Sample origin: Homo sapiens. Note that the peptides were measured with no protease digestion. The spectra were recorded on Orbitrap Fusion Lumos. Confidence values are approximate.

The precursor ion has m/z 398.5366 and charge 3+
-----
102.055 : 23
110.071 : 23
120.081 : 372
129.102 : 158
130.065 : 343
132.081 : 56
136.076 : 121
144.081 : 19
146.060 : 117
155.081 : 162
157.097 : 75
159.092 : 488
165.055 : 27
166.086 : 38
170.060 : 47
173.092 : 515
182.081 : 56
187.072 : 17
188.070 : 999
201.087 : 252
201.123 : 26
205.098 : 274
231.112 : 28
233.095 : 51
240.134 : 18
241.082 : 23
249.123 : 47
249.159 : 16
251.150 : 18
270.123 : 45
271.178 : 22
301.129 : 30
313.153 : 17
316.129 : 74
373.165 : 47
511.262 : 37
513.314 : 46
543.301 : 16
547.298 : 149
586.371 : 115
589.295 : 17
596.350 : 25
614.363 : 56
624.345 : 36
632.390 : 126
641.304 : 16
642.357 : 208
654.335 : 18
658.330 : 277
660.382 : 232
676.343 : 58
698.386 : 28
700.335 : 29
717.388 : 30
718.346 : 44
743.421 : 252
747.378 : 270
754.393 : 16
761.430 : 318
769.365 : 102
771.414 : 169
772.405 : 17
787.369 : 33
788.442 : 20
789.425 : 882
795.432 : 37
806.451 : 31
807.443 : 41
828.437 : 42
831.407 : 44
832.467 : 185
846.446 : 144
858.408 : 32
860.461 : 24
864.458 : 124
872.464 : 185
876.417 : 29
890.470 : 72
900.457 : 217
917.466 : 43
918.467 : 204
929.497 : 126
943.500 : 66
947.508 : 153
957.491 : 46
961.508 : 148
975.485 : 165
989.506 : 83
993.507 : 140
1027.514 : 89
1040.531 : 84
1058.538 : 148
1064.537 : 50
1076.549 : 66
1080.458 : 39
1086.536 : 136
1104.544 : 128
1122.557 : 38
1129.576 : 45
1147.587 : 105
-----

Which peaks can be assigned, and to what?
y1 +W = 205.098, y5 = 718.346, y6 +K = 846.446, y7 +F = 993.507, y8 +E = 1122.557, b2 +AE = 201.087, b6 = 747.378, b7 +L = 860.461, b8 +E = 989.506, y2-H2O = 316.129, y5-H2O = 700.335, y6-H2O = 828.437, y8-H2O = 1104.544, a2 = 173.092, a7 = 832.467, a8 = 961.508, internal KRDL = 513.314, internal FKRD = 547.298, E immonium = 102.055, F immonium = 120.081, W immonium = 159.092

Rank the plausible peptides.
AEFKRDLEW
Conf.: high

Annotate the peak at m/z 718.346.
That's y5 at m/z 718.346, in other words the last 5 residues (RDLEW), charge 1+.

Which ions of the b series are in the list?
b2, b6, b7 and b8.

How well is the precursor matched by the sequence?
The calculated m/z is 398.5365, so the error is +0.2 ppm.

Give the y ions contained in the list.
y1, y5, y6, y7 and y8.